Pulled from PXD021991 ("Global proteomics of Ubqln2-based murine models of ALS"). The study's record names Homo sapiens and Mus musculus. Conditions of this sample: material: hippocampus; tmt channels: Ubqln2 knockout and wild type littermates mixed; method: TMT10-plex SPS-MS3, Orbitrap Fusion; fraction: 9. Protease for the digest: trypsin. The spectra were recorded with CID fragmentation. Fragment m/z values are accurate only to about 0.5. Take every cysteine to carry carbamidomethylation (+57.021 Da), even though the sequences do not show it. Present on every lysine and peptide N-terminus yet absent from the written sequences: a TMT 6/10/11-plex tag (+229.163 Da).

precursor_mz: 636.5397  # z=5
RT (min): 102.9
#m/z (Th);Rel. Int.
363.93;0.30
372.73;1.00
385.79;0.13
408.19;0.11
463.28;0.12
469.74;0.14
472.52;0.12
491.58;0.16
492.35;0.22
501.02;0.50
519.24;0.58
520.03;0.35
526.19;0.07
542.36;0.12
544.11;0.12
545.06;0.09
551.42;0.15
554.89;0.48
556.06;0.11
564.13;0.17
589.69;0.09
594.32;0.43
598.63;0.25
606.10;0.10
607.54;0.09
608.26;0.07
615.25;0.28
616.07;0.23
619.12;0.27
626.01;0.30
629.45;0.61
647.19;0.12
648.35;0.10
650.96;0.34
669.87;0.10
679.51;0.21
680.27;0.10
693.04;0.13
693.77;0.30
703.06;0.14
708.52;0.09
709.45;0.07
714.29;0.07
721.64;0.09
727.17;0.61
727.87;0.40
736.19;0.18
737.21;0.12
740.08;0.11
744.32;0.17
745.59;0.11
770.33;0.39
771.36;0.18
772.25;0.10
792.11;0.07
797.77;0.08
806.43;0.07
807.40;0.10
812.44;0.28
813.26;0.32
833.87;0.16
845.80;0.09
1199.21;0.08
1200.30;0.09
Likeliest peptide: AAATPEPAVAQPDSTALEGATGQAPPSSK 99%
Monoisotopic mass: 3177.6559 Da | Share of listed intensity explained: 24% | Cleavages seen: 7 of 28 | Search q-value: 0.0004 | Organism: Mus musculus | Residues whose order the peaks leave open: A1-E6, P7-A10, Q11-A20, Q23-A24, P25-S27, S28-K29
Fragment matches:
| m/z | ion |
|---|---|
| 372.73 | y5(2+) |
| 463.28 | y2 |
| 472.52 | y7(2+) |
| 501.02 | y8(2+) |
| 526.19 | b4-H2O |
| 551.42 | y9(2+) |
| 554.89 | b10(2+) |
| 744.32 | y5 |
| 770.33 | b6 |
| 771.36 | b6 13C |